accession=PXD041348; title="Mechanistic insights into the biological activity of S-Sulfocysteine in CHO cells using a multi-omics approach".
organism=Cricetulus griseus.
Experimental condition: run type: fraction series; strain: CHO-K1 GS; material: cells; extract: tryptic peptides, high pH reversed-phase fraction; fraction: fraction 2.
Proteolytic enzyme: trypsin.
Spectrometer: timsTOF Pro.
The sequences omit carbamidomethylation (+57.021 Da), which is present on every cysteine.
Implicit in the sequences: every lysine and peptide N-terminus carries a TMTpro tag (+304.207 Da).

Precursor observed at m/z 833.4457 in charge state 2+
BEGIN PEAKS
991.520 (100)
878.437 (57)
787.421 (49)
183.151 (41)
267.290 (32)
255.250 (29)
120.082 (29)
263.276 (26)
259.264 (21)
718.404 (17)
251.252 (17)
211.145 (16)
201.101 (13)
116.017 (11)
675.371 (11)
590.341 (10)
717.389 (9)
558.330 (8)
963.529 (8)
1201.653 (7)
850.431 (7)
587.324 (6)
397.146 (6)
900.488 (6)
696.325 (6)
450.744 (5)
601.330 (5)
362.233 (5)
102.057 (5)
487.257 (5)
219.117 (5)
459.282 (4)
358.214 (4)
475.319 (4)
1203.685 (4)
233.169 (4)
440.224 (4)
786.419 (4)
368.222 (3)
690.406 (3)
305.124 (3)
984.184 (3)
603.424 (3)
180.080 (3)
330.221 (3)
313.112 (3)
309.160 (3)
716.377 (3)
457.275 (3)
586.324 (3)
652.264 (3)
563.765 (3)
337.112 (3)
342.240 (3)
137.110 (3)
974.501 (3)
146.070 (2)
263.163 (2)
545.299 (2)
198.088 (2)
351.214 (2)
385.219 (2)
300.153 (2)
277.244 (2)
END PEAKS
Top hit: GIDQCIPLFVEA
Posterior probability: 99%
Competing matches: none in contention
Chemical formula: C69[13C]7H121N15[15N]2O22S
Calculated mass: 1664.8768 Da
Error: +0.0 ppm
Precursor neutral mass: 1664.877 Da
Peptide ends: one end was not made by the enzyme
Stretches of unproven order: P7-L8, F9-A12
Fragment matches:
F immonium: 120.082
y3-H2O: 300.153
internal PLF: 358.214
b1: 362.233
b2: 475.319
internal PLFVE: 586.324
b3: 590.341
y6: 675.371
a4: 690.406
b4: 718.404
b5: 878.437
a6: 963.529
b6-NH3: 974.501
b6: 991.520
b8: 1201.653